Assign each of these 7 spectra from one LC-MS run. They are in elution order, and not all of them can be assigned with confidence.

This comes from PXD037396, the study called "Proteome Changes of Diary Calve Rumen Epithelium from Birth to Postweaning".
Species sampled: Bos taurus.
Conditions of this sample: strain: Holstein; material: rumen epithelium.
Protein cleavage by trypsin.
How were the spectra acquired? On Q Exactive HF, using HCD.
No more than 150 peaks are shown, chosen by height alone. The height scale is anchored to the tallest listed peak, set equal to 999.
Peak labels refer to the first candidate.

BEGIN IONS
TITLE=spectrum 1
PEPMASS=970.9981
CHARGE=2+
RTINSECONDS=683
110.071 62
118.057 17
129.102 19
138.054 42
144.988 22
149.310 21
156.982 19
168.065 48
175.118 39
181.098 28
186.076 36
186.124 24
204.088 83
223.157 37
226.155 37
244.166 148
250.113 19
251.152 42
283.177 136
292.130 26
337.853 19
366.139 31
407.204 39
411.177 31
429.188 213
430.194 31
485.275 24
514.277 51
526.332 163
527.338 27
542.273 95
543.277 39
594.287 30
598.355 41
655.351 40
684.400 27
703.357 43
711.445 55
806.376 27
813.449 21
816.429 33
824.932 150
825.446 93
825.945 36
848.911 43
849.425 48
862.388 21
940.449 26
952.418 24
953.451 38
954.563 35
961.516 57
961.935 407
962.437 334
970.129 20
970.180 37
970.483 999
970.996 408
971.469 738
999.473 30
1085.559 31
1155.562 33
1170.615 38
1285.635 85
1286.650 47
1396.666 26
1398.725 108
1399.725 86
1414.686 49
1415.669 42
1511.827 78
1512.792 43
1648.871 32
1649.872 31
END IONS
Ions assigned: 244.166 y2+ | 526.332 y5+ | 684.400 y7+ | 813.449 y8+ | 1170.615 y11+ | 1285.635 y12+ | 1398.725 y13+ | 1511.827 y14+ | 1648.871 y15+ | 824.932 y15++ | 292.130 b2+ | 429.188 b3+ | 542.273 b4+ | 655.351 b5+ | 999.473 b8+ | 1414.686 b12+ | 848.911 b15++ | 129.102 y1-H2O+ | 226.155 y2-H2O+ | 816.429 y15-NH3++ | 411.177 b3-H2O+ | 1396.666 b12-H2O+ | 514.277 a4+ | 186.124 int. GK | 223.157 int. HL-CO | 251.152 int. HL | 283.177 int. PGK | 110.071 H immonium | 430.194 b3+ isotope | 527.338 y5+ isotope | 543.277 b4+ isotope | 1399.725 y13+ isotope | 1649.872 y15+ isotope
Top candidate: YQHLLDDNKEGTPGKPK at M+1 99%

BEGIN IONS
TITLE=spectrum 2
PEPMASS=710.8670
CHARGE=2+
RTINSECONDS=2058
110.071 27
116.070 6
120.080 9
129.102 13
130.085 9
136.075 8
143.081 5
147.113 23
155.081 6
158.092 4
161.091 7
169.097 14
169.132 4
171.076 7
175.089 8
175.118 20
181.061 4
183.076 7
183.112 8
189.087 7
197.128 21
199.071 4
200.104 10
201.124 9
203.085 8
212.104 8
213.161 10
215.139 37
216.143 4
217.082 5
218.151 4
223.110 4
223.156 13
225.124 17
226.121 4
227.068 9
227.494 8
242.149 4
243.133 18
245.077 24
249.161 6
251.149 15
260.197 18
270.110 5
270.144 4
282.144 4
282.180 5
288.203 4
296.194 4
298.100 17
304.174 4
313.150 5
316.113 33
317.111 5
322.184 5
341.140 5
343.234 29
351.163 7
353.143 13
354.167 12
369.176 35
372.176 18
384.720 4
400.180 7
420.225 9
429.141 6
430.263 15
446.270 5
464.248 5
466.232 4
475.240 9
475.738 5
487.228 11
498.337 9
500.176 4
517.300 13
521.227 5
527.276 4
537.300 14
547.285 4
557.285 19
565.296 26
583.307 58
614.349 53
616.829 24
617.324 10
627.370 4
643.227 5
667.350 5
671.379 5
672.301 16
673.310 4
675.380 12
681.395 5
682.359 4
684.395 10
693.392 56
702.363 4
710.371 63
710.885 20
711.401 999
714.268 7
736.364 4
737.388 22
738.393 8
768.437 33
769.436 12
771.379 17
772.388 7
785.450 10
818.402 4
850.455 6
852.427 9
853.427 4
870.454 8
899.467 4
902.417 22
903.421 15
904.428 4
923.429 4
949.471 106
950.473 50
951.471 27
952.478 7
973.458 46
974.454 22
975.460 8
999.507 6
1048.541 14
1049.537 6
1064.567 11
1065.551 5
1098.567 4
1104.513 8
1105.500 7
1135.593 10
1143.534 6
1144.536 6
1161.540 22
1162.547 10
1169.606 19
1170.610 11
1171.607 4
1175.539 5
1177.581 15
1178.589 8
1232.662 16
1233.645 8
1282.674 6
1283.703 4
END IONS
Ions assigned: 147.113 y1+ | 260.197 y2+ | 369.176 y6++ | 1064.567 y9+ | 1135.593 y10+ | 1232.662 y11+ | 616.829 y11++ | 667.350 y12++ | 189.087 b2+ | 684.395 b7+ | 949.471 b9+ | 1161.540 b11+ | 129.102 y1-H2O+ | 130.085 y1-NH3+ | 171.076 b2-H2O+ | 1143.534 b11-H2O+ | 161.091 a2+ | 702.363 precursor-NH3++ | 270.144 int. TPA | 282.180 int. PAI | 950.473 b9+ isotope | 951.471 b9+ 2nd isotope | 952.478 b9+ 3rd isotope | 1144.536 b11-H2O+ isotope | 1162.547 b11+ isotope
Top candidate: STPAITLENPDIK + a sodium ion in place of a proton (+21.982 Da) (site open) 90%

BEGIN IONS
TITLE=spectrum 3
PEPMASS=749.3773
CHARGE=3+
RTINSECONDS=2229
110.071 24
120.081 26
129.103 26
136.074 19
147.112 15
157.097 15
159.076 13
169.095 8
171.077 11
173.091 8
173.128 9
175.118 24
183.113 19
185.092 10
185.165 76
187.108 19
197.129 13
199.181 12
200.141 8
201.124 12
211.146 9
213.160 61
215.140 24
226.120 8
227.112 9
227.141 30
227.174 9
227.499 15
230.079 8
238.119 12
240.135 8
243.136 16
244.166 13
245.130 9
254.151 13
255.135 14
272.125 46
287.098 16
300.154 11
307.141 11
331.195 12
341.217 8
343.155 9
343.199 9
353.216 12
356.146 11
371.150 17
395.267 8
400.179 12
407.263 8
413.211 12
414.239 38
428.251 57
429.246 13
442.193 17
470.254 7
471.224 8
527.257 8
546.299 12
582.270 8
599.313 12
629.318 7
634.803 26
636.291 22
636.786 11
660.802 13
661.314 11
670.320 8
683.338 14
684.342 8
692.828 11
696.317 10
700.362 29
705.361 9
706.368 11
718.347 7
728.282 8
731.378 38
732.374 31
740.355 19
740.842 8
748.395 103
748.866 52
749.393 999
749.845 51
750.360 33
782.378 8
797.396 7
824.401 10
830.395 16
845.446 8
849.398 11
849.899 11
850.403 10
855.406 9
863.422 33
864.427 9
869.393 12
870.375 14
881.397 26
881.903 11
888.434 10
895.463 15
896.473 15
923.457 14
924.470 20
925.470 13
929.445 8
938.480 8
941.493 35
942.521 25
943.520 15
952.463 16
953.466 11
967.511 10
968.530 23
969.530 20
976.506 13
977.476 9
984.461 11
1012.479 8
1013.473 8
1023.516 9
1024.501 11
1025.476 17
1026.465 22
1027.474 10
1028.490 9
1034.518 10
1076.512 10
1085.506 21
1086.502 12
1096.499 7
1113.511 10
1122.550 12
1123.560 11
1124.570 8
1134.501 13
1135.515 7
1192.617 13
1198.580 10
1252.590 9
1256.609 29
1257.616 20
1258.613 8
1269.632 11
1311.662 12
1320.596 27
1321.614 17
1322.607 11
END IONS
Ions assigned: 147.112 y1+ | 331.195 y3+ | 428.251 y4+ | 599.313 y6+ | 700.362 y7+ | 863.422 y8+ | 976.506 y9+ | 888.434 y17++ | 157.097 b2+ | 272.125 b3+ | 470.254 b5+ | 1122.550 b12+ | 1269.632 b13+ | 683.338 y7-NH3+ | 661.314 y12-NH3++ | 830.395 y16-NH3++ | 929.445 y18-NH3++ | 1252.590 b13-NH3+ | 129.103 a2+ | 110.071 H immonium | 120.081 F immonium | 136.074 Y immonium | 684.342 y7-NH3+ isotope | 864.427 y8+ isotope | 1123.560 b12+ isotope | 1124.570 b12+ 2nd isotope
Top candidate: GVDVVVGGHSNTFLYTGNPPSK at M+1 90%

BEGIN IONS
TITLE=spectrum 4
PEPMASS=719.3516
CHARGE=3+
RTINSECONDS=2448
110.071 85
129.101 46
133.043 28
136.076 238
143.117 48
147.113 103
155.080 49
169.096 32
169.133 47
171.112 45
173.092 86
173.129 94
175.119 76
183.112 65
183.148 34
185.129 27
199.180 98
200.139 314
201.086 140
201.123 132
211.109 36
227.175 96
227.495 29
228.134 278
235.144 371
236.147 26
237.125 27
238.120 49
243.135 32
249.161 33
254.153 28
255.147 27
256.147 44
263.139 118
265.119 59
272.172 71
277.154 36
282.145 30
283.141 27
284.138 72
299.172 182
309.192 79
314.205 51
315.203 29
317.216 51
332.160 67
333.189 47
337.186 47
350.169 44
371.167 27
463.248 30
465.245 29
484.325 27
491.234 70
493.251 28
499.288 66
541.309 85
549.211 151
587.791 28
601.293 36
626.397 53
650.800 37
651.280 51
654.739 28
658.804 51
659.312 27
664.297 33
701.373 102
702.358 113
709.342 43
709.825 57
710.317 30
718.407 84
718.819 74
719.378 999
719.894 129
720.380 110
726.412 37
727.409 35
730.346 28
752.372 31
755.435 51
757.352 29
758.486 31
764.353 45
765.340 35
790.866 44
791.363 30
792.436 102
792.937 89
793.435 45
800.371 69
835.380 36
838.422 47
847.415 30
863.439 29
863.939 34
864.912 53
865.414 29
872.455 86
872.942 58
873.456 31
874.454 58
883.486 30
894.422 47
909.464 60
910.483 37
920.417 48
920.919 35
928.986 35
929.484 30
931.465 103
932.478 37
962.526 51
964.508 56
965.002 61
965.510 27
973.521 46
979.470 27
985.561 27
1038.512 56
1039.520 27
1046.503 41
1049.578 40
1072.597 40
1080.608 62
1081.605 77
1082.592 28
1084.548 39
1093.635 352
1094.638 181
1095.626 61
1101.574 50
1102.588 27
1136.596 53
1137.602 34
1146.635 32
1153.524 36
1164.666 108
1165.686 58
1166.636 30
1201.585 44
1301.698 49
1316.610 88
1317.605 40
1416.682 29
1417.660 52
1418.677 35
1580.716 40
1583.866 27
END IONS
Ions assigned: 147.113 y1+ | 838.422 y7+ | 909.464 y8+ | 1038.512 y9+ | 1201.585 y10+ | 601.293 y10++ | 1316.610 y11+ | 658.804 y11++ | 1417.660 y12+ | 709.342 y12++ | 1580.716 y13+ | 790.866 y13++ | 847.415 y14++ | 263.139 b2+ | 350.169 b3+ | 463.248 b4+ | 752.372 b13++ | 129.101 y1-H2O+ | 332.160 b3-H2O+ | 235.144 a2+ | 314.205 int. SLI | 136.076 Y immonium | 236.147 a2+ isotope | 791.363 y13++ isotope | 1039.520 y9+ isotope | 1317.605 y11+ isotope
Top candidate: YVSLIYTN[Deamidated]YEAGKEDYVK 99%

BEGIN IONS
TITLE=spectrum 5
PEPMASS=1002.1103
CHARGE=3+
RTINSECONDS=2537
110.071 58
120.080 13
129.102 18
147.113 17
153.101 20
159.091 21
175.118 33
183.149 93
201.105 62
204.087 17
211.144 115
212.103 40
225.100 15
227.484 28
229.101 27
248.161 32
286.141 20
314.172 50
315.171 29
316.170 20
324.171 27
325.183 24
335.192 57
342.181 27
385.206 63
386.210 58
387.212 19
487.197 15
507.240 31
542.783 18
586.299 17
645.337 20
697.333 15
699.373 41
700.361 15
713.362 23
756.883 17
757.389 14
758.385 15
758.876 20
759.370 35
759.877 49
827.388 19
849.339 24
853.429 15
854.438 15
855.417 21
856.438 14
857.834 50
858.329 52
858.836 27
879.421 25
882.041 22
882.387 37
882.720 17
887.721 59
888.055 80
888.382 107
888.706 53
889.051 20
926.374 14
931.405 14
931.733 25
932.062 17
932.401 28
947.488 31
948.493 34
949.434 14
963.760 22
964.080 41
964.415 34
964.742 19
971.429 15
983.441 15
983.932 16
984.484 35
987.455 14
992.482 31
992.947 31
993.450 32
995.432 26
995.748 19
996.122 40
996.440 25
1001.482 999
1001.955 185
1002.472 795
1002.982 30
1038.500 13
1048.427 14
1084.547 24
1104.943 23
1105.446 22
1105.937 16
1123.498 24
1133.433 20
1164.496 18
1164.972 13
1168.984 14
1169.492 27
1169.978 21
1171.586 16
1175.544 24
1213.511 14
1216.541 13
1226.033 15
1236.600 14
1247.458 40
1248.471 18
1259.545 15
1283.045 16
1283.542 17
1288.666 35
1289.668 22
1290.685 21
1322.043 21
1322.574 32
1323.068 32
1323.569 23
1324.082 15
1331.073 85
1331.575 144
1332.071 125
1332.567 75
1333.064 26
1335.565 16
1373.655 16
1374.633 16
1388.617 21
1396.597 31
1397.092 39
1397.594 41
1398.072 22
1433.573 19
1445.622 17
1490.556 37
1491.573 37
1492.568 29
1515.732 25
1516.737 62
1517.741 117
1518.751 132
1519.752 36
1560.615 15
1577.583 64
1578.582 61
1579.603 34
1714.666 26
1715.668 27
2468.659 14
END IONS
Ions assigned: 147.113 y1+ | 248.161 y2+ | 335.192 y3+ | 507.240 y5+ | 1048.427 y19++ | 1169.978 y21++ | 932.062 y25+++ | 964.415 y26+++ | 211.144 b2+ | 342.181 b3+ | 1288.666 b11+ | 713.362 b12++ | 756.883 b13++ | 1335.565 b24++ | 129.102 y1-H2O+ | 1388.617 y25-H2O++ | 324.171 b3-H2O+ | 183.149 a2+ | 996.122 precursor-H2O+++ | 325.183 int. PNL | 110.071 H immonium | 120.080 F immonium | 159.091 W immonium | 757.389 b13++ isotope | 932.401 y25+++ isotope | 964.742 y26+++ isotope | 1289.668 b11+ isotope
Top candidate: LPMPNLKDELHHSGWNTCSSCFGDSTK 90%

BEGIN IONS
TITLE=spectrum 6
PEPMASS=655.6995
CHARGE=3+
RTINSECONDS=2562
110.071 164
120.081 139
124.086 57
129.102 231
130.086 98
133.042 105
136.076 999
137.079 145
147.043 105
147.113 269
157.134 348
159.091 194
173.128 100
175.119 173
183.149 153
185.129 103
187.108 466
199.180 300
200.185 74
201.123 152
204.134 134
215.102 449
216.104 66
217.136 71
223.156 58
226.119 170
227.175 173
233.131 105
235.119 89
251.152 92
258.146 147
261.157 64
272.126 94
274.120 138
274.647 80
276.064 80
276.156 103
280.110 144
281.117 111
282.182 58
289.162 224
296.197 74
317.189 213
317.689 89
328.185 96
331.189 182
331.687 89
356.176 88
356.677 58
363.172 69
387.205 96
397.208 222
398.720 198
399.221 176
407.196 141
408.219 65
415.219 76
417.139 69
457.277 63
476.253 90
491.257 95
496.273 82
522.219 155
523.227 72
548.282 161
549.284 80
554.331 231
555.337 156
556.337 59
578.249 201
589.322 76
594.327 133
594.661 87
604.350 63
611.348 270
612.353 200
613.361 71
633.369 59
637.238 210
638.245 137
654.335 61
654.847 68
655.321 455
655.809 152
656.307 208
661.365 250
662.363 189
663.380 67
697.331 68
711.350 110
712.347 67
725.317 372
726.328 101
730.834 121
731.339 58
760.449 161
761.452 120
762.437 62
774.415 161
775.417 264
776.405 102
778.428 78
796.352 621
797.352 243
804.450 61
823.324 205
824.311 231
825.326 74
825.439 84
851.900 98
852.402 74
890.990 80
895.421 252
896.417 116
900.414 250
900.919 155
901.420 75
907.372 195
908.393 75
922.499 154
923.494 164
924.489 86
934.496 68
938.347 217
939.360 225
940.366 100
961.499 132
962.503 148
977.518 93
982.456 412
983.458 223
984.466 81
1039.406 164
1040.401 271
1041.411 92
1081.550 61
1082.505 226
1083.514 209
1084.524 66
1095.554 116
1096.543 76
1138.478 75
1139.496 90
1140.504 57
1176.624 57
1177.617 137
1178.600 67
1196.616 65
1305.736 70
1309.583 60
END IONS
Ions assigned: 147.113 y1+ | 261.157 y2+ | 476.253 y4+ | 589.322 y5+ | 1176.624 y10+ | 890.990 y15++ | 594.327 y15+++ | 185.129 b2+ | 282.182 b3+ | 548.282 b5+ | 274.647 b5++ | 661.365 b6+ | 331.189 b6++ | 129.102 y1-H2O+ | 130.086 y1-NH3+ | 157.134 a2+ | 633.369 a6+ | 110.071 H immonium | 120.081 F immonium | 331.687 b6++ isotope | 549.284 b5+ isotope | 594.661 y15+++ isotope | 662.363 b6+ isotope
Top candidate: ALPQ[Deamidated]HLKPFETLLSQNK 40%

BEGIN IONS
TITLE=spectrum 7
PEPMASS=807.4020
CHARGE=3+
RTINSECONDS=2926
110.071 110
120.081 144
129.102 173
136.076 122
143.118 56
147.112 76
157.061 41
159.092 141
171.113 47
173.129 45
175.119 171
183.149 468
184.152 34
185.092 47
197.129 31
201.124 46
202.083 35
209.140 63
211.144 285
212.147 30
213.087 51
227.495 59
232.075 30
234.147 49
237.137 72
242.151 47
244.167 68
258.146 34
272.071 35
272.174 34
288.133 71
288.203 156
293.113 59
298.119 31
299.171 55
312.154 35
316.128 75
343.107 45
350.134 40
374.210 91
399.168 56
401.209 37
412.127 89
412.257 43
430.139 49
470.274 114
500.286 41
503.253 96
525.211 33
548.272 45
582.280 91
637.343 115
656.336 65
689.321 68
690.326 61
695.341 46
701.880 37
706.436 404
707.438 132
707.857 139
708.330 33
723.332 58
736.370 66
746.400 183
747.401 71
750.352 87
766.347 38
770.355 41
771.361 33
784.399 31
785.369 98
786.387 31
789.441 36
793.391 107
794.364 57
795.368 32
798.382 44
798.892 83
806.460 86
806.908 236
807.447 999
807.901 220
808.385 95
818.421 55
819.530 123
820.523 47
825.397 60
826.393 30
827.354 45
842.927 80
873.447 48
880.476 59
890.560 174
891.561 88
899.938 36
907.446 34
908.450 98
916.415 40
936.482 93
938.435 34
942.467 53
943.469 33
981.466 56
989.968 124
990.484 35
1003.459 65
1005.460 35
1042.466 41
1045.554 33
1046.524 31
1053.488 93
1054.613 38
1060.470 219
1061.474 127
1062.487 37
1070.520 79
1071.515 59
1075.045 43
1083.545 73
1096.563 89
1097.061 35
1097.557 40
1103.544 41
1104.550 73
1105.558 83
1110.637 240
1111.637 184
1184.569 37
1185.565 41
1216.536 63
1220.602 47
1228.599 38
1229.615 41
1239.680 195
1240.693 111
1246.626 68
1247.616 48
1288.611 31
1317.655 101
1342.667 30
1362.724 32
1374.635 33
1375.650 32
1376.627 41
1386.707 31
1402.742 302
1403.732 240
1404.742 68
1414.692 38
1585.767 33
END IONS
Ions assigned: 147.112 y1+ | 234.147 y2+ | 470.274 y4+ | 656.336 y6+ | 785.369 y7+ | 916.415 y8+ | 1003.459 y9+ | 1060.470 y10+ | 1374.635 y14+ | 316.128 b2+ | 1045.554 b8+ | 1246.626 b11+ | 129.102 y1-H2O+ | 1042.466 y10-H2O+ | 298.119 b2-H2O+ | 637.343 b5-NH3+ | 880.476 b7-H2O+ | 1228.599 b11-H2O+ | 1229.615 b11-NH3+ | 1342.667 b12-NH3+ | 288.133 a2+ | 110.071 H immonium | 120.081 F immonium | 159.092 W immonium | 1061.474 y10+ isotope | 1062.487 y10+ 2nd isotope | 1375.650 y14+ isotope
Top candidate: EWIKPIMFSGGIGSMEADHVSK at M+1 90%